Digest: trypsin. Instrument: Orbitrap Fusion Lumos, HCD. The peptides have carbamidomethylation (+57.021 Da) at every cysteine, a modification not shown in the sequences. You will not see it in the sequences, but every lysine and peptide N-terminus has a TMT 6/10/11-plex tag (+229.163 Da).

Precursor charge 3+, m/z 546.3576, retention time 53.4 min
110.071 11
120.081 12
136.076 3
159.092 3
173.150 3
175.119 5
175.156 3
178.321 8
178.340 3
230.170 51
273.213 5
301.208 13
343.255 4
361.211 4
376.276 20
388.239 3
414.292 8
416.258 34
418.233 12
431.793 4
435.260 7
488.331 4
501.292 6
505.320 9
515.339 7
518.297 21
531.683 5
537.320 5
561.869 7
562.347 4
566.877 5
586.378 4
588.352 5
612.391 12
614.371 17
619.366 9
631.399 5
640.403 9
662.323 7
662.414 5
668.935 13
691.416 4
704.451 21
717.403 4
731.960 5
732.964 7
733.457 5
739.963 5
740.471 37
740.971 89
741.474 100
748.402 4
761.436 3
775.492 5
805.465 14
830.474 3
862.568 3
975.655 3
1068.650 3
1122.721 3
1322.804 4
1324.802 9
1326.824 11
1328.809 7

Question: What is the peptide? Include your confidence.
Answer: ALTFIKEK
Confidence: very high, 99%

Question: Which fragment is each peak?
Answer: 120.081 (imm(F)) | 230.170 (cleaved tag) | 273.213 (a1+) | 301.208 (b1+) | 376.276 (y1+) | 414.292 (b2+) | 431.793 (y3++) | 488.331 (y4++) | 505.320 (y2+) | 515.339 (b3+) | 561.869 (y5++) | 566.877 (b6++) | 612.391 (y6++) | 631.399 (b7++) | 662.414 (b4+) | 668.935 (y7++) | 775.492 (b5+) | 862.568 (y3+) | 975.655 (y4+) | 1122.721 (y5+)

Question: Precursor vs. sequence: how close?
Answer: Error in ppm: -1.4 (calculated m/z 546.3583).

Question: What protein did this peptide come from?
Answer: Collagen alpha-1(XII) chain (COL12A1, Q99715), residues 2406 to 2413.